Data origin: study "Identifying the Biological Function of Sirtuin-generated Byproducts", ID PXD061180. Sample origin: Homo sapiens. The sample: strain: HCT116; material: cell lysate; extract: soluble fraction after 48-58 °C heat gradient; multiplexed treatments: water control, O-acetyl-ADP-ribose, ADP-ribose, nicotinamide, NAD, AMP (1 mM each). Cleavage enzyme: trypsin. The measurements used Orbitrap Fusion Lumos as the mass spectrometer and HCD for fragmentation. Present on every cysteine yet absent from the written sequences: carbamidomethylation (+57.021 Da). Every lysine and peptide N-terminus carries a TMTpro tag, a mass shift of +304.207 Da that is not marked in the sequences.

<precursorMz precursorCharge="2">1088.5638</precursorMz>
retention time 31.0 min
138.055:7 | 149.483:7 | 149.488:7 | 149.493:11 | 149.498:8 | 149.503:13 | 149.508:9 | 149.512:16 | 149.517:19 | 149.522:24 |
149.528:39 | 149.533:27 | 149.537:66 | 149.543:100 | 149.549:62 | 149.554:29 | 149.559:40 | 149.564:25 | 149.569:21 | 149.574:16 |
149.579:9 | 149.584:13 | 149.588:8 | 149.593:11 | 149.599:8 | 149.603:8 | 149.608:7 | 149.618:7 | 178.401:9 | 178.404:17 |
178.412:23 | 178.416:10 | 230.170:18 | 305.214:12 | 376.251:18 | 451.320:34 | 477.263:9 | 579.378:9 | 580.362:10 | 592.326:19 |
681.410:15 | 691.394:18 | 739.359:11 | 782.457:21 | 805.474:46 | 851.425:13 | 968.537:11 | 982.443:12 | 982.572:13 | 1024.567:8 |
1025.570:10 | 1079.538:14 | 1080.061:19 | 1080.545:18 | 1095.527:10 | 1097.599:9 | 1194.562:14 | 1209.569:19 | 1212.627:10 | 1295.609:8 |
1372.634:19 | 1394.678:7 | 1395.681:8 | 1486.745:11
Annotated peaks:
- y1+ +K, 451.320
- y2+ +E, 580.362
- y3+ +T, 681.410
- y4+ +T, 782.457
- y6+ +TV, 982.572
- y7+ +D, 1097.599
- y8+ +D, 1212.627
- b1+ +A, 376.251
- b3+ +SE, 592.326
- b4+ +V, 691.394
- b5+ +C, 851.425
- b7+ +LD, 1079.538
- b8+ +D, 1194.562
- b9+ +T, 1295.609
- b10+ +V, 1394.678
- parent-NH3++, 1080.061
- cleaved tag, 305.214
- b7+ M+1, 1080.545
- b10+ M+1, 1395.681
Putative peptide: ASEVCLDDTVTTEK [confident, 99%]
Mods: only the fixed ones; Monoisotopic mass: 2175.1226 Da; Intensity explained: 24%; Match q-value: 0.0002; Protein's organism: Homo sapiens; Precursor neutral mass: 2175.113 Da